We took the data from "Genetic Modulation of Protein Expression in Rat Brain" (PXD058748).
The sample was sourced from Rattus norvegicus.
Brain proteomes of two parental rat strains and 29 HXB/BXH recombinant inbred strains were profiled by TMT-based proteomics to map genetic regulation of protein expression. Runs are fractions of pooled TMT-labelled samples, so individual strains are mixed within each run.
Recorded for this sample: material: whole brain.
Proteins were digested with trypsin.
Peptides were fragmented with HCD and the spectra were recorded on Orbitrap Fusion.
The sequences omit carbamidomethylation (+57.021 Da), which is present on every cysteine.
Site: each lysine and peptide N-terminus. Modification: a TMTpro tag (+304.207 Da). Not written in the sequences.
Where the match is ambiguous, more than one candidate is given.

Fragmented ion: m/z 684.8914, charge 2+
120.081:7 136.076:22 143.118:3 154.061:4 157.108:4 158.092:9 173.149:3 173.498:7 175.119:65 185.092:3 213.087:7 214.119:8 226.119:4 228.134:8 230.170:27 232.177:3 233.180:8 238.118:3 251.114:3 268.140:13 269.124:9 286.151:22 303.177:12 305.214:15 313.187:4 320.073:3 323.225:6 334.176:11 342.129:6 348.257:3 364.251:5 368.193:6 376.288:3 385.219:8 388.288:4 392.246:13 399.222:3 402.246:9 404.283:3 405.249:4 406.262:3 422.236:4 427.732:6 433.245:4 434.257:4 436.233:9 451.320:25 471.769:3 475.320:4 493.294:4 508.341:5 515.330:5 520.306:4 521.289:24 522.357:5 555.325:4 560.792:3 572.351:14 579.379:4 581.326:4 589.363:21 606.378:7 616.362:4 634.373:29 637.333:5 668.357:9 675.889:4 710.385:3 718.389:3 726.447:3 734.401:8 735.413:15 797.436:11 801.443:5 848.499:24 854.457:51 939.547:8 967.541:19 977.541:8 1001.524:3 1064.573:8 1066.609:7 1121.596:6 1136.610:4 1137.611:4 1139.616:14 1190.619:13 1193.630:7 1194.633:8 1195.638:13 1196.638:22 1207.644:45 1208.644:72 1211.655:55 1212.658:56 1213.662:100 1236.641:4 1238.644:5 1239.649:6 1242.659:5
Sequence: SEIYGLVQR
Match confidence: very high, 99%
Elemental formula: C55[13C]7H102N14[15N]2O18
Precursor mass error: -3.7 ppm
Matched intensity: 37%
Backbone bonds with an ion: 8 of 8
Source protein: Rho guanine nucleotide exchange factor 12 (Arhgef12, Q5BMA6)
Residues: 63-71
Taxon: Rattus norvegicus
Order not fixed by the main ion series: none
Ions assigned:
175.119 → y1
303.177 → y2
402.246 → y3
515.330 → y4
572.351 → y5
735.413 → y6
848.499 → y7
977.541 → y8
392.246 → b1
521.289 → b2
634.373 → b3
797.436 → b4
854.457 → b5
967.541 → b6
1066.609 → b7
157.108 → y1-H2O
158.092 → y1-NH3
286.151 → y2-NH3
385.219 → y3-NH3
555.325 → y5-NH3
718.389 → y6-NH3
616.362 → b3-H2O
364.251 → a1
493.294 → a2
606.378 → a3
939.547 → a6
675.889 → parent-H2O++
334.176 → int(IYG)
433.245 → int(YGLV)
136.076 → imm Y
305.214 → cleaved tag